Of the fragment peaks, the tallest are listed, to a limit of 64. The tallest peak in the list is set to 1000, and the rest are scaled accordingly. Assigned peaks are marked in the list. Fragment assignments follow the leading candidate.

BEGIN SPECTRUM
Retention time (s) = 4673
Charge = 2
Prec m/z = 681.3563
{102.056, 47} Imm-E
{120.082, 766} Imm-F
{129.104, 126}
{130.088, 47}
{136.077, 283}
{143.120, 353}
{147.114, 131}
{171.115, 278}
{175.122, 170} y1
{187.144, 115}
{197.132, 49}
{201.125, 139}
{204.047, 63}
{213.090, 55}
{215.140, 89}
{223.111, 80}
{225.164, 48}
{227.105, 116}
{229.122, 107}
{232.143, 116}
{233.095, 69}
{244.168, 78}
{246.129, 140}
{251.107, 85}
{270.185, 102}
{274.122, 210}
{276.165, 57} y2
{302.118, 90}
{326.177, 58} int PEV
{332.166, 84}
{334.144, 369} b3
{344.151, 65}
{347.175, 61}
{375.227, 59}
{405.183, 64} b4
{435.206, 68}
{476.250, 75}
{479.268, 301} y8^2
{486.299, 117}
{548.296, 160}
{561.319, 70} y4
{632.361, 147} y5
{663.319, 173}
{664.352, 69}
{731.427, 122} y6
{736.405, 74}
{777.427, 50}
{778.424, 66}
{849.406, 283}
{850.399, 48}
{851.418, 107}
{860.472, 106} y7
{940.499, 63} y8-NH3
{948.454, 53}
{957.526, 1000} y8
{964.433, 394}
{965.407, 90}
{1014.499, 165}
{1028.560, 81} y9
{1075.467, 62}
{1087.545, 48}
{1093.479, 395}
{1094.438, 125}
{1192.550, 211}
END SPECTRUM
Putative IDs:
* ADFAPEVAWVTR	firm
Mods: none; Molecular formula: C63H92N16O18; Precursor mass error: +15.0 ppm; Share of listed intensity explained: 36%; Measured neutral mass: 1360.698 Da; Termini: one end was not made by the enzyme; Order not fixed by the main ion series: A1-F3, W9-V10

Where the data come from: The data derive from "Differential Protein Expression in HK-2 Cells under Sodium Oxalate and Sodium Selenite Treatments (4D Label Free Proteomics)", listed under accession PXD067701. The material is from Homo sapiens. Recorded for this sample: strain: HK-2; material: cells. Cleavage enzyme: trypsin. The instrument in this experiment was Q Exactive; ions were fragmented by HCD.